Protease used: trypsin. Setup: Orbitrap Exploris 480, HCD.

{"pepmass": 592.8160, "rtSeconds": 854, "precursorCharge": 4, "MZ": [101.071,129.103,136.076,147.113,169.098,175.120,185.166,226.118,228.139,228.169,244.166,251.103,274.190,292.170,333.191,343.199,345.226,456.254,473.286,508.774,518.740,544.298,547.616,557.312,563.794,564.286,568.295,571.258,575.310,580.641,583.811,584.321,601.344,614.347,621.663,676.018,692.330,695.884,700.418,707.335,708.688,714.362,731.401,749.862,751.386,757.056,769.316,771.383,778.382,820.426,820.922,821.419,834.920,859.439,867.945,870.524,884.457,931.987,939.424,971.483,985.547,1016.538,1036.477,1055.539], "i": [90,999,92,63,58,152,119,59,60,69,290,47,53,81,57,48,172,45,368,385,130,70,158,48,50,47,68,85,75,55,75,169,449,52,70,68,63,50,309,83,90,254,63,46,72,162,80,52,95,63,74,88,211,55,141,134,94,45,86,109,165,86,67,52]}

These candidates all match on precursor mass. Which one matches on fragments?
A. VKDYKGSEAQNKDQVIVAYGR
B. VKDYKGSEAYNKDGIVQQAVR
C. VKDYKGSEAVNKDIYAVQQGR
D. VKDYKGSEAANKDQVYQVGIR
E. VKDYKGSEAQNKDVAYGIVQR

B.

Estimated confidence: 0.99
Peak identities:
Imm-Q 101.07
Imm-Y 136.08
y1 175.12
b2 228.17
y2 274.19
YK internal 292.17
b3 343.20
y3 345.23
y4-NH3 456.25
y4 473.29
y10 2+ 557.31
y5-NH3 584.32
y5 601.34
y11 2+ 614.35
y17 3+ 621.66
y18 3+ 676.02
y12 2+ 695.88
y6 700.42
y19 3+ 714.36
y13 2+ 731.40
b13 2+ 749.86
y20 3+ 757.06
b14 2+ 778.38
b15 2+ 834.92
y16-NH3 2+ 859.44
y16 2+ 867.95
y8 870.52
b16 2+ 884.46
y17 2+ 931.99
y9 985.55